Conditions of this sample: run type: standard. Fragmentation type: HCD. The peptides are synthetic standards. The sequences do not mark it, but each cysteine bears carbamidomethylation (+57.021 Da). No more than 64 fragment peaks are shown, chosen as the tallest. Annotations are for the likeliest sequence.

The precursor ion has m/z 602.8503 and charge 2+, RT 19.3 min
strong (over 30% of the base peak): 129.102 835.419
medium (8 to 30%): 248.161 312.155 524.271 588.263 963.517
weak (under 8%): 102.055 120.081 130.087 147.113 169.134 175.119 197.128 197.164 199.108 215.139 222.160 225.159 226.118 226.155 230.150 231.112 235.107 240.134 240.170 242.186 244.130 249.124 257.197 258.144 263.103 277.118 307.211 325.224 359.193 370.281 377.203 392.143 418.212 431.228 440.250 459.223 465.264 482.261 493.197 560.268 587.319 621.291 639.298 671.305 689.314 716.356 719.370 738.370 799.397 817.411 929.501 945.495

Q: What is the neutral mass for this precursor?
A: The m/z less the proton mass (1.00728), all multiplied by 2, is 1203.686 Da.

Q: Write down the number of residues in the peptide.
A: Residues: 10.

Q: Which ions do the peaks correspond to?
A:
- 147.113: y1 +K
- 248.161: y2 +T
- 377.203: y3 +E
- 524.271: y4 +F
- 639.298: y5 +D
- 738.370: y6 +V
- 835.419: y7 +P
- 418.212: y7²⁺
- 963.517: y8 +K
- 482.261: y8²⁺
- 242.186: b2 +LK
- 370.281: b3 +K
- 129.102: y1-H2O
- 130.087: y1-NH3
- 230.150: y2-H2O
- 359.193: y3-H2O
- 621.291: y5-H2O
- 817.411: y7-H2O
- 945.495: y8-H2O
- 225.159: b2-NH3
- 312.155: internal PVD
- 325.224: internal KPV
- 392.143: internal DFE
- 440.250: internal KPVD
- 459.223: internal PVDF
- 493.197: internal DFET
- 588.263: internal PVDFE
- 689.314: internal PVDFET
- 102.055: Imm-E
- 120.081: Imm-F

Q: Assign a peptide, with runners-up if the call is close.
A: LKKPVDFETK (confidence 99%)

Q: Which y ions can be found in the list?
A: y1, y2, y3, y4, y5, y6, y7 and y8.